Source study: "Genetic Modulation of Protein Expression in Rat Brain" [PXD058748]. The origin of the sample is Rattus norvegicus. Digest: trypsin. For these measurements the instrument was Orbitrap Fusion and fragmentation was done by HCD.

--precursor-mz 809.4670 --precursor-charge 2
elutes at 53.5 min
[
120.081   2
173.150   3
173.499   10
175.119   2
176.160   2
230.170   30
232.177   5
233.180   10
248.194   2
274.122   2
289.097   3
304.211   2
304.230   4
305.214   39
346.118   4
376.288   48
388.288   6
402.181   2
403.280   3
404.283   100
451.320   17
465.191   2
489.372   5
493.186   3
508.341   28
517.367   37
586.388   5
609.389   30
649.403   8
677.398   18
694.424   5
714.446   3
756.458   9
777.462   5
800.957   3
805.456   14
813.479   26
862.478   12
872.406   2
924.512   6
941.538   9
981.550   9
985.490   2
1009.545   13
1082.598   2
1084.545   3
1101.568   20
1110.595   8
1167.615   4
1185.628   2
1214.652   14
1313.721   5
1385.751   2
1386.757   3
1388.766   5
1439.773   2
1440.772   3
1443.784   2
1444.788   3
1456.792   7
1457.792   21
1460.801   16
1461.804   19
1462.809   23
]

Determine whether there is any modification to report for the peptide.
Yes, a TMTpro tag on the N-terminus, carbamidomethylation on C3 and a TMTpro tag on K9.

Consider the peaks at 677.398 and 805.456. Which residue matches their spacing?
That is a gap of 128.058, so it matches glutamine (Q) (residue mass 128.059).

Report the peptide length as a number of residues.
Its length is 9 residues.

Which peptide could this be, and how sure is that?
(tmtpro)-VIC(cam)QGFTGK(tmtpro)
P(correct): 0.99
Alternatives: none in contention

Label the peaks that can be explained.
mz,ion
404.28,b1
376.29,a1
305.21,tag ion
517.37,b2
609.39,y3
508.34,y2
813.48,y5
1101.57,y7
677.40,b3
451.32,y1
1214.65,y8
805.46,b4
1009.55,b6
862.48,b5
756.46,y4
981.55,a6
941.54,y6
1110.60,b7
649.40,a3
924.51,y6-NH3
489.37,a2
777.46,a4
1167.62,b8
346.12,internal C(cam)QG
289.10,internal C(cam)Q
800.96,precursor-NH3++
493.19,internal C(cam)QGF
1084.55,y7-NH3
402.18,internal IC(cam)Q
1082.60,a7
274.12,internal IC(cam)
120.08,immonium F

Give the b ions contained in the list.
b1, b2, b3, b4, b5, b6, b7 and b8.

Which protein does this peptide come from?
Succinate--CoA ligase [ADP/GDP-forming] subunit alpha, mitochondrial (Suclg1, P13086), residues 58 to 66; the same sequence is also encoded elsewhere (other genes: 1).

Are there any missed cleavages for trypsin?
None were missed.

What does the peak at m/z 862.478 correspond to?
m/z 862.478 is due to b5, that is, the first 5 residues (VICQG), charge 1+.